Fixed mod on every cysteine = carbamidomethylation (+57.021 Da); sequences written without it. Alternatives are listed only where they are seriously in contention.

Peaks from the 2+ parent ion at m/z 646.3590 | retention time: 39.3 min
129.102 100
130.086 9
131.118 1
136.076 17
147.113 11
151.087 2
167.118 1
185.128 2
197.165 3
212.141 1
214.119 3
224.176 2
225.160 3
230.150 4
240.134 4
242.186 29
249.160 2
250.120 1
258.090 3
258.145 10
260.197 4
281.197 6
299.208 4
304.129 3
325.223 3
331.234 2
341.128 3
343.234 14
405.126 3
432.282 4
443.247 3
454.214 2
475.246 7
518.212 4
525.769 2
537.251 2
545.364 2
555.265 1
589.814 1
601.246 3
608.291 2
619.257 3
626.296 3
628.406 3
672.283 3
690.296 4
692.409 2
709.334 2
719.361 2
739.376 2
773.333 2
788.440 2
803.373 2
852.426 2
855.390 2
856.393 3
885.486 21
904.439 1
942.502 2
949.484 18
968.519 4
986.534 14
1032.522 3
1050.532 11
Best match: IKTPCM[Oxidation]LTAIK
Match probability: 99%
Formula: C56H102N14O16S2
Share of listed intensity explained: 73%
Bonds covered: 9 of 10
Order not shown by the fragments: C5-M6
Assigned peaks: 129.10 is y1-H2O, 130.09 is y1-NH3, 147.11 is y1, 224.18 is b2-H2O, 225.16 is b2-NH3, 242.19 is b2, 260.20 is y2, 325.22 is b3-H2O, 331.23 is y3, 343.23 is b3, 405.13 is PCM[Oxidation] internal, 432.28 is y4, 443.25 is y8-CH4SO++, 475.25 is y8++, 518.21 is PCM[Oxidation]L internal, 525.77 is y9++, 545.36 is y5, 589.81 is y10++, 619.26 is PCM[Oxidation]LT internal, 628.41 is y6-CH4SO, 690.30 is PCM[Oxidation]LTA internal, 852.43 is y7, 885.49 is y8-CH4SO, 949.48 is y8, 968.52 is b9-CH4SO, 986.53 is y9-CH4SO, 1032.52 is b9, 1050.53 is y9

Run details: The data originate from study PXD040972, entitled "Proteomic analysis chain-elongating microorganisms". Cell pellets lysed by bead beating in TEAB/NaDOC/B-PER, TCA precipitation, reduction, alkylation, trypsin digestion, HLB SPE; nanoLC C18 (EASY-nLC 1200) with Q Exactive Plus Orbitrap, DDA top 10, label-free quantification. Sample details: organism: Clostridium kluyveri-dominated enrichment culture; material: cell pellet; medium: mineral medium. Digestion: trypsin. Ions fragmented via HCD.